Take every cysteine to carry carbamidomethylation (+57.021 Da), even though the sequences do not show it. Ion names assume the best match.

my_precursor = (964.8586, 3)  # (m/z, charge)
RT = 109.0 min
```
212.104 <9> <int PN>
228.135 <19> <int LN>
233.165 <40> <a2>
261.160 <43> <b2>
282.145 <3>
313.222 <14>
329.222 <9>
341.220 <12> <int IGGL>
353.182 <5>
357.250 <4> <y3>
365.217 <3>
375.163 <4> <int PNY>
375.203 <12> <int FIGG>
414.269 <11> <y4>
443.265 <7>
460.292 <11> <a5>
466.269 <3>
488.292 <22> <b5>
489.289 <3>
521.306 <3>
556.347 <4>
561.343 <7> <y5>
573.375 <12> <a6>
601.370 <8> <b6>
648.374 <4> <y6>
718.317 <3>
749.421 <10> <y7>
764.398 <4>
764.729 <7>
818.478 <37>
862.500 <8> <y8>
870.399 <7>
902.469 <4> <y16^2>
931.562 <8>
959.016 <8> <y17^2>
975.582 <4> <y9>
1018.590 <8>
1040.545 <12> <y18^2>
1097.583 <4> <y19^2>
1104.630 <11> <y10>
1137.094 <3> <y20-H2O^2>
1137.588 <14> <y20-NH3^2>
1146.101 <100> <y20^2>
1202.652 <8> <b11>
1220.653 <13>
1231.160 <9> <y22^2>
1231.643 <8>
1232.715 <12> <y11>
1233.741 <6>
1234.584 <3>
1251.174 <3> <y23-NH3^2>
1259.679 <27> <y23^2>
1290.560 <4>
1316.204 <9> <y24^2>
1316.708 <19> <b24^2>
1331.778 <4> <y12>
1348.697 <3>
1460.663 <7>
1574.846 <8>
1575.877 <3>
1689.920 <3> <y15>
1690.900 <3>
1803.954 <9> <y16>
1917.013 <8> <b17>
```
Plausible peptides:
1. LFIGGLPNYLNDDQVKELLTSFGPLK isolated at M+1, probability 90%
Modifications: none
Molecular formula: C135H211N31O39
Theoretical neutral mass: 2890.5480 Da
Matched intensity: 73%
Cleavages seen: 21 of 25
Protein: Splicing factor U2AF 65 kDa subunit (U2AF2, P26368)
Location: 261-286
Residues the ladder does not order: L1-F2, D12-Q14, L25-K26

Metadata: Species of origin: Homo sapiens. Recorded for this sample: material: lung tissue; clinical group: lung adenocarcinoma tumor; method: nanoLC-MS/MS, Q Exactive Plus, data-dependent, label-free. Digestion enzyme: trypsin. Fragmentation mode: HCD.